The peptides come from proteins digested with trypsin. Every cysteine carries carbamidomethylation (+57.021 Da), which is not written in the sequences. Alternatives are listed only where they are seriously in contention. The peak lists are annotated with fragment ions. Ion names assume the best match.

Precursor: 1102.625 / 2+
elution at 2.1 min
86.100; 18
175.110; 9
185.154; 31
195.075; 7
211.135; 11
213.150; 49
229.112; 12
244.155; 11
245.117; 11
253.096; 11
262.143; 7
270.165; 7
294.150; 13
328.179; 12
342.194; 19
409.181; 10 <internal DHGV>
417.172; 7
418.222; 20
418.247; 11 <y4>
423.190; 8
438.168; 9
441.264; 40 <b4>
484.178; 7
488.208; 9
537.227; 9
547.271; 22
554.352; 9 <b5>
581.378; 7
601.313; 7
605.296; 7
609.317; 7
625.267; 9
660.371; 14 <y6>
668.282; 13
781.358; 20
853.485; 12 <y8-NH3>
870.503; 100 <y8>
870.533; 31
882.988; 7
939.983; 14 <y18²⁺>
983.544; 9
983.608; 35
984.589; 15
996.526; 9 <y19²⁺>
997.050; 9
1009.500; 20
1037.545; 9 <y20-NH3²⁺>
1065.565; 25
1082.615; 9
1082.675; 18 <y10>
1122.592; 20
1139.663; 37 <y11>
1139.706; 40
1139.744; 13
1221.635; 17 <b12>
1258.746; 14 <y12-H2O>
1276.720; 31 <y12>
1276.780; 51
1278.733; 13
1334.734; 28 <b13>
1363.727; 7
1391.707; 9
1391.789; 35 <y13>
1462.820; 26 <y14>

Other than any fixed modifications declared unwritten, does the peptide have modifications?
Modifications to report: none.

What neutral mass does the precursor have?
Take the m/z, subtract 1.00728, multiply what remains by 2, and you get 2203.235 Da.

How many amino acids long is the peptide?
It has 21 residues.

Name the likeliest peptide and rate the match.
IVIDLMGADHGVLPIIEGVSR
Conf.: good, 90%

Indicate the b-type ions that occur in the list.
b4, b5, b12 and b13.

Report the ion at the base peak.
You are looking at y8 at m/z 870.503, which corresponds to the last 8 residues (PIIEGVSR), charge 1+.